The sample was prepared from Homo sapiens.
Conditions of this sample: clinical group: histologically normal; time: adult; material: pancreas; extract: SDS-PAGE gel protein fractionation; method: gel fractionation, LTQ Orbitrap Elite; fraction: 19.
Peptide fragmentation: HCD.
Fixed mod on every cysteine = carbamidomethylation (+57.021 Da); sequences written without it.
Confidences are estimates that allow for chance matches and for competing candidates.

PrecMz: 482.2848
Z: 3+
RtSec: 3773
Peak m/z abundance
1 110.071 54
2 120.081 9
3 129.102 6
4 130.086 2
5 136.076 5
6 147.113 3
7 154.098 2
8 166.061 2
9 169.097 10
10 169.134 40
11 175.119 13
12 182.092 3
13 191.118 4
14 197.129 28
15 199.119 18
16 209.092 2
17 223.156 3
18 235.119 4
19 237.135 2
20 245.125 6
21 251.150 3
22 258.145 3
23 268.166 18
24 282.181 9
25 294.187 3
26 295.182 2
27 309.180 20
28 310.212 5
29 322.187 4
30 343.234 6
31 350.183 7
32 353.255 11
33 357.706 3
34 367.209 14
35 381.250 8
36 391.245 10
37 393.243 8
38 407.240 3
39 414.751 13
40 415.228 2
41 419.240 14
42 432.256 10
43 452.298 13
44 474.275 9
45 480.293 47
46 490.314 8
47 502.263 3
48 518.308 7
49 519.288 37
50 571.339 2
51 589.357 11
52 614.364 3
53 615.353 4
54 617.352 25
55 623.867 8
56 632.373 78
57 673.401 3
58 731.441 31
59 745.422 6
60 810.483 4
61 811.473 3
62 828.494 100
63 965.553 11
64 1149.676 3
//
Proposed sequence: [+42.0106]-GVPAIHPVLSGLSR
Assignment confidence: 90%
Mods: acetylation on the N-terminus
Chemical formula: C65H109N19O18
Mass error: +8.8 ppm
Bond coverage: 10 of 13
Residues whose order the peaks leave open: A4-I5, G11-S13
Fragment matches: 175.12 [y1], 432.26 [y4], 519.29 [y5], 632.37 [y6], 731.44 [y7], 828.49 [y8], 414.75 [y8²⁺], 965.55 [y9], 1149.68 [y11], 623.87 [y12²⁺], 673.40 [y13²⁺], 245.13 [y2-NH3], 415.23 [y4-NH3], 502.26 [y5-NH3], 614.36 [y6-H2O], 810.48 [y8-H2O], 811.47 [y8-NH3], 474.28 [y9-H2O²⁺], 268.17 [a3], 169.10 [int(PA)], 169.13 [int(VP-CO)], 197.13 [int(VP)], 223.16 [int(IH-CO)], 235.12 [int(HP)], 251.15 [int(IH)], 258.15 [int(LSG)], 282.18 [int(PAI)], 310.21 [int(PVL)], 322.19 [int(AIH)], 381.25 [int(VPAI)], 419.24 [int(PAIH)], 110.07 [imm H]